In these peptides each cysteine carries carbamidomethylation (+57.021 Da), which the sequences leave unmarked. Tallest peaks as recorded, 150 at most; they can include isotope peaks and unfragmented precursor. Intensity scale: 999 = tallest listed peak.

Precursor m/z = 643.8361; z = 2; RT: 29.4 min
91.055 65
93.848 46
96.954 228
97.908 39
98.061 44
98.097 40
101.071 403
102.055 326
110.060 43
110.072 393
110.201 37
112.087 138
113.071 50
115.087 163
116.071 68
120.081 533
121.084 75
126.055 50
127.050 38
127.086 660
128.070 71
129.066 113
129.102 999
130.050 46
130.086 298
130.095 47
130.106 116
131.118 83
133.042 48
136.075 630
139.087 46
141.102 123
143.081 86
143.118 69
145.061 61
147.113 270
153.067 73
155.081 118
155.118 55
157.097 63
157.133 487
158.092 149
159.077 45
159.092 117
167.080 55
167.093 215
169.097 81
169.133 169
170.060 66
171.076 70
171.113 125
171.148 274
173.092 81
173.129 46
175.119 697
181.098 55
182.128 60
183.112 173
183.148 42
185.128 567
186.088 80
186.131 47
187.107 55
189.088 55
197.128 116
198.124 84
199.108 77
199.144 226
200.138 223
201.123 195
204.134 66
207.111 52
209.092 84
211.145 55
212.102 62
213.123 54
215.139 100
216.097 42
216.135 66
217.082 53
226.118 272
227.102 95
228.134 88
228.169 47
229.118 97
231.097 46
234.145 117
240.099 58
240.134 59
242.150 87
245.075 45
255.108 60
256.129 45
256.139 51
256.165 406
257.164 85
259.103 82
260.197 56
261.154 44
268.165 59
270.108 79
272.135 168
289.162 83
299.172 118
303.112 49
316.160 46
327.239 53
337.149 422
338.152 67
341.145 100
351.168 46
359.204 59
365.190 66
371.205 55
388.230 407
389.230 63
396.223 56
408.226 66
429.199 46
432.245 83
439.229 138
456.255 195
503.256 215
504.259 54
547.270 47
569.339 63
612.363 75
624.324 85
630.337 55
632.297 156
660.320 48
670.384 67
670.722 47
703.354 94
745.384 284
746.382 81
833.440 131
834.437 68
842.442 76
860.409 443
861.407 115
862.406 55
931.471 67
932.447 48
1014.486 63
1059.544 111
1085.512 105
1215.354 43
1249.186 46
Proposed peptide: LAAK[+43.0058]DLEDVNR [good]
Mods: carbamylation on K4; Mass error: -3.9 ppm; Matched intensity: 27%; Backbone bonds with an ion: 9 of 10
Peak labels:
Imm-E	102.06
Imm-R-NH3	112.09
a2	157.13
y1-NH3	158.09
y1	175.12
b2	185.13
b2 M+1	186.13
a3	228.17
b3	256.17
y2-NH3	272.14
y2	289.16
y3-NH3	371.21
y3	388.23
y3 M+1	389.23
y4	503.26
y4 M+1	504.26
y5	632.30
y6	745.38
y6 M+1	746.38
y7	860.41
y7 M+1	861.41
y7 M+2	862.41
y8-NH3	1014.49
y9-NH3	1085.51

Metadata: The proteins underwent trypsin digestion. These are HCD spectra.